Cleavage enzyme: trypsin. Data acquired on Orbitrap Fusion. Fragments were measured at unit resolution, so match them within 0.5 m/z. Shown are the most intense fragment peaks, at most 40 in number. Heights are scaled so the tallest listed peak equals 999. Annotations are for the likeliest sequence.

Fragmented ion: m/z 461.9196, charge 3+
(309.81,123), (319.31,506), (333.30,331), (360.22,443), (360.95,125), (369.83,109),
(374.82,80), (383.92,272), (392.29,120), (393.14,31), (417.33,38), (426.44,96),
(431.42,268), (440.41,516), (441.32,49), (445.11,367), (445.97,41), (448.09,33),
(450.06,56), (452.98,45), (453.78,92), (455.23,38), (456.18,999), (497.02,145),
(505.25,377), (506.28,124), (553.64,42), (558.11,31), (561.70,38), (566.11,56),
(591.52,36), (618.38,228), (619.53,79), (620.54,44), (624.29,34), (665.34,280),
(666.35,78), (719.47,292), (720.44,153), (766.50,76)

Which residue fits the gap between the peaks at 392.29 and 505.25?
That is a gap of 112.96, so it matches leucine or isoleucine (L/I) (residue mass 113.08).

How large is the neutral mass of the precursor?
Take the m/z, subtract 1.00728, multiply what remains by 3, and you get 1382.737 Da.

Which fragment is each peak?
392.29 -> y3 +NMK | 505.25 -> y4 +L | 618.38 -> y5 +L | 309.81 -> y5(2+) | 719.47 -> y6 +T | 360.22 -> y6(2+) | 665.34 -> b5 | 333.30 -> b5(2+) | 766.50 -> b6 +T | 383.92 -> b6(2+) | 440.41 -> b7(2+) +L | 497.02 -> b8(2+) +L | 431.42 -> b7-H2O(2+) | 456.18 -> precursor-H2O(3+) | 393.14 -> y3 isotope | 506.28 -> y4 isotope | 666.35 -> b5 isotope | 720.44 -> y6 isotope

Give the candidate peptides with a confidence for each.
#1 FRDFVTLLNMK - 99%

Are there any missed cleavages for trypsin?
Uncut after R2; total 1.

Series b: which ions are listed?
b5, b6, b7 and b8.